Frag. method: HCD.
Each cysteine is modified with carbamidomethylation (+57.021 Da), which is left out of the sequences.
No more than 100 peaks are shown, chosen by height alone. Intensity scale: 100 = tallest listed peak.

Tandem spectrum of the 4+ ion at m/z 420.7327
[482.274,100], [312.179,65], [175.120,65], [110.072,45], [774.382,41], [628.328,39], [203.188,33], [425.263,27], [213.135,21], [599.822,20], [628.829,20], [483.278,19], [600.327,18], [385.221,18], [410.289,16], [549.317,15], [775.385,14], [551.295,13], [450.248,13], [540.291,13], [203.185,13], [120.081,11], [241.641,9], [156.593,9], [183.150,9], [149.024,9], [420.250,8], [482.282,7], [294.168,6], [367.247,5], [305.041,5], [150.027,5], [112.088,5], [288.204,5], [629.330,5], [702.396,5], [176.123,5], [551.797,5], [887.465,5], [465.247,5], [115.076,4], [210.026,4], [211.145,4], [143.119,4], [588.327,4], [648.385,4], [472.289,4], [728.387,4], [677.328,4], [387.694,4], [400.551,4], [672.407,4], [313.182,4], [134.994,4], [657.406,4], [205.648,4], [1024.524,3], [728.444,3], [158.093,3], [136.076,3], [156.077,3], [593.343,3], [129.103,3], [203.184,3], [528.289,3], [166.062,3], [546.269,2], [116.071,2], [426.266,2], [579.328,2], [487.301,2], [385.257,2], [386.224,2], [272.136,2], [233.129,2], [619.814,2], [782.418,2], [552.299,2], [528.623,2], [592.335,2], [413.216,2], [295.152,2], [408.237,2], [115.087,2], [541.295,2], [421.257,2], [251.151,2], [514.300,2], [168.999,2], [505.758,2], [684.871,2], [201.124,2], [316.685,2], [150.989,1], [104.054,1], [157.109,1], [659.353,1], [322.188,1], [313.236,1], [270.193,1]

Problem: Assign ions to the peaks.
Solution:
* 110.072 = imm. H
* 112.088 = imm. R-NH3
* 136.076 = imm. Y
* 156.593 = y2^2+
* 157.109 = y1-H2O
* 158.093 = y1-NH3
* 175.120 = y1
* 176.123 = y1 isotope
* 183.150 = a2
* 211.145 = b2
* 213.135 = y3^2+
* 233.129 = b4-NH3^2+
* 241.641 = b4^2+
* 251.151 = int(IH)
* 270.193 = int(LR)
* 272.136 = int(RD)
* 294.168 = y2-H2O
* 295.152 = y2-NH3
* 312.179 = y2
* 313.182 = y2 isotope
* 367.247 = b3
* 385.221 = int(LRD)
* 386.224 = int(LRD) isotope
* 408.237 = y3-NH3
* 425.263 = y3
* 426.266 = y3 isotope
* 465.247 = b4-NH3
* 482.274 = b4
* 483.278 = b4 isotope
* 505.758 = b8-NH3^2+
* 528.289 = y12^3+
* 528.623 = y12^3+ isotope
* 540.291 = y4
* 541.295 = y4 isotope
* 546.269 = int(PYRE)
* 551.295 = y8^2+
* 551.797 = y8^2+ isotope
* 552.299 = y8^2+ 2nd isotope
* 579.328 = b5
* 599.822 = y9^2+
* 600.327 = y9^2+ isotope
* 619.814 = b10-NH3^2+
* 628.328 = b10^2+
* 628.829 = b10^2+ isotope
* 629.330 = b10^2+ 2nd isotope
* 659.353 = int(PYREL)
* 684.871 = b11^2+
* 774.382 = int(PYRELD)
* 775.385 = int(PYRELD) isotope
* 782.418 = y6

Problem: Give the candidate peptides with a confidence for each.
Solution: PLRDPYRELDIHR
Confidence in the match: 99%

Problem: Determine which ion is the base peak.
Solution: Peak m/z 482.274 -> b4: the first 4 residues (PLRD), charge 1+.